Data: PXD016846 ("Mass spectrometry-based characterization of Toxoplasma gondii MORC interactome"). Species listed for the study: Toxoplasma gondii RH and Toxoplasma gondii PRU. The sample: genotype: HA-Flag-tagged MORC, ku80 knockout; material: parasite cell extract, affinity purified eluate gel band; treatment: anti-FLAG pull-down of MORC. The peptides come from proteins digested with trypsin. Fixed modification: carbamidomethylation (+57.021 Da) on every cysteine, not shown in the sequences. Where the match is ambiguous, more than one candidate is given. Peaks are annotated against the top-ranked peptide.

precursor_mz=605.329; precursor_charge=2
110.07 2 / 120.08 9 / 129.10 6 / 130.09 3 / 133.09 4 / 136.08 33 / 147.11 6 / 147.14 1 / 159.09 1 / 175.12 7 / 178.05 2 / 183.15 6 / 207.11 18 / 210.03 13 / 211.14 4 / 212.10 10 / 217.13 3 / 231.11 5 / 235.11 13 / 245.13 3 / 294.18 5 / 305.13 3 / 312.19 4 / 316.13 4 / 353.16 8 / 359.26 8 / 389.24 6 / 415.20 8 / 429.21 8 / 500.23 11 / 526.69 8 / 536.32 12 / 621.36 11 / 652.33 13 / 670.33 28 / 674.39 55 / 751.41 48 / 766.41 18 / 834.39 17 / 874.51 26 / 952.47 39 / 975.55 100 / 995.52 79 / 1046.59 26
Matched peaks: 147.11: y(1) +K, 359.26: y(3) +VI, 674.39: y(5) +WE, 874.51: y(7) +SI, 975.55: y(8) +T, 1046.59: y(9) +A, 235.11: b(2) +YA, 129.10: y(1)-H2O, 130.09: y(1)-NH3, 207.11: a(2), 415.20: int WEV, 429.21: int IWE, 136.08: imm(Y), 159.09: imm(W)
Top hit: YATSIWEVIK
Match confidence: confident, 99%
PTMs: none
Intensity explained: 45%
Bonds covered: 6 of 9
Protein's organism: Toxoplasma gondii
Order taken from the database: S4-I5, W6-E7, V8-I9